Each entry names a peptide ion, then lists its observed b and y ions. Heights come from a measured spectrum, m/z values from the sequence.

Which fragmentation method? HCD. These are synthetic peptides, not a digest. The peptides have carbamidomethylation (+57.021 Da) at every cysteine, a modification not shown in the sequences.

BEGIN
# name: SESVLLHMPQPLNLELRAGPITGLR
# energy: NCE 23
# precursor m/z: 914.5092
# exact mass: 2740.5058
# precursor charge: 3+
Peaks
175.119 = 2.7 y1
217.082 = 1.3 b2
304.114 = 1.5 b3
403.182 = 4.1 b4
516.266 = 6.6 b5
527.330 = 5.9 y10^2+
629.350 = 6.7 b6
766.409 = 17.5 b7
810.483 = 5.3 y15^2+
874.513 = 2.4 y16^2+
897.450 = 37.1 b8
923.039 = 100.0 y17^2+
988.559 = 33.3 y18^2+
1015.049 = 1.1 b18^2+
1057.089 = 47.3 y19^2+
1113.631 = 10.7 y20^2+
1122.561 = 2.2 b10
1170.173 = 5.3 y21^2+
1284.204 = 1.7 b24^2+
END

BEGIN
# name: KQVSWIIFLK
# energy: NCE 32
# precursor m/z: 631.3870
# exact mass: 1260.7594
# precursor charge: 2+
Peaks
147.113 = 43.2 y1
257.161 = 15.4 b2
260.197 = 38.1 y2
356.229 = 16.8 b3
407.265 = 56.9 y3
428.258 = 2.5 b7^2+
443.261 = 2.4 b4
520.349 = 33.7 y4
558.334 = 17.6 b9^2+
629.341 = 20.3 b5
633.433 = 17.4 y5
742.425 = 44.2 b6
819.513 = 19.1 y6
855.509 = 50.2 b7
906.545 = 72.3 y7
1002.577 = 30.6 b8
1005.613 = 100.0 y8
1115.661 = 14.0 b9
1133.672 = 58.7 y9
END

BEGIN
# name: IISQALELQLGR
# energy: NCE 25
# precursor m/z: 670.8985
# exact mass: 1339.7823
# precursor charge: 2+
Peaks
175.119 = 3.1 y1
227.175 = 46.7 b2
232.140 = 15.9 y2
314.207 = 9.0 b3
345.224 = 14.9 y3
414.751 = 0.4 y7^2+
442.266 = 5.3 b4
450.269 = 0.7 y8^2+
473.283 = 20.2 y4
513.303 = 21.2 b5
514.298 = 6.7 y9^2+
557.814 = 28.1 y10^2+
586.367 = 28.1 y5
614.356 = 5.8 y11^2+
626.387 = 5.6 b6
715.410 = 41.4 y6
755.430 = 6.5 b7
828.494 = 52.6 y7
868.514 = 3.1 b8
899.531 = 49.9 y8
996.572 = 3.4 b9
1027.589 = 13.2 y9
1109.656 = 2.4 b10
1114.621 = 100.0 y10
1166.678 = 0.4 b11
1227.706 = 3.9 y11
END

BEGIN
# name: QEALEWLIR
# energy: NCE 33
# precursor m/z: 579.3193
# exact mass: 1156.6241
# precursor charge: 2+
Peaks
175.119 = 31.4 y1
258.108 = 21.7 b2
288.203 = 25.4 y2
294.187 = 0.8 y4^2+
329.146 = 15.0 b3
401.287 = 37.3 y3
415.250 = 0.9 y6^2+
442.230 = 1.9 b4
571.272 = 0.8 b5
587.366 = 100.0 y4
716.409 = 99.9 y5
829.493 = 38.9 y6
900.530 = 86.5 y7
1029.573 = 11.5 y8
END

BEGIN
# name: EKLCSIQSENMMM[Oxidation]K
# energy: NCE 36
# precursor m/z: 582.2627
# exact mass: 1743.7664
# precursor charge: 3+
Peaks
147.113 = 51.3 y1
258.145 = 34.0 b2
294.148 = 77.9 y2
371.229 = 37.4 b3
400.161 = 14.9 y6^2+
425.189 = 83.8 y3
531.260 = 19.3 b4
556.229 = 49.4 y4
618.292 = 44.2 b5
670.272 = 92.4 y5
731.376 = 26.8 b6
799.315 = 33.2 y6
859.434 = 4.9 b7
886.347 = 100.0 y7
1014.405 = 15.0 y8
END

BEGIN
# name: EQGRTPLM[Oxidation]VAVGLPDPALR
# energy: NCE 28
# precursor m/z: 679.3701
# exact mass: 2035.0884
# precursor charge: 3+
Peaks
175.119 = 2.8 y1
228.650 = 1.1 y4^2+
258.108 = 3.7 b2
288.203 = 0.8 y2
334.690 = 23.1 y6^2+
391.232 = 3.6 y7^2+
391.711 = 2.4 b7^2+
419.743 = 1.2 y8^2+
456.293 = 74.7 y4
465.229 = 38.7 b8^2+
469.277 = 1.2 y9^2+
471.231 = 1.0 b4
504.795 = 1.1 y10^2+
514.763 = 48.6 b9^2+
550.282 = 51.4 b10^2+
571.320 = 3.4 y5
572.279 = 6.2 b5
599.816 = 10.5 b11^2+
628.327 = 23.0 b12^2+
668.373 = 100.0 y6
684.869 = 3.2 b13^2+
781.457 = 11.1 y7
783.440 = 2.7 y15^2+
838.478 = 70.9 y8
890.001 = 5.6 y17^2+
929.451 = 7.2 b8
937.547 = 30.8 y9
1008.584 = 9.7 y10
1028.519 = 3.8 b9
1099.556 = 8.6 b10
1107.652 = 3.3 y11
1198.625 = 1.5 b11
1255.646 = 6.4 b12
1368.730 = 3.6 b13
END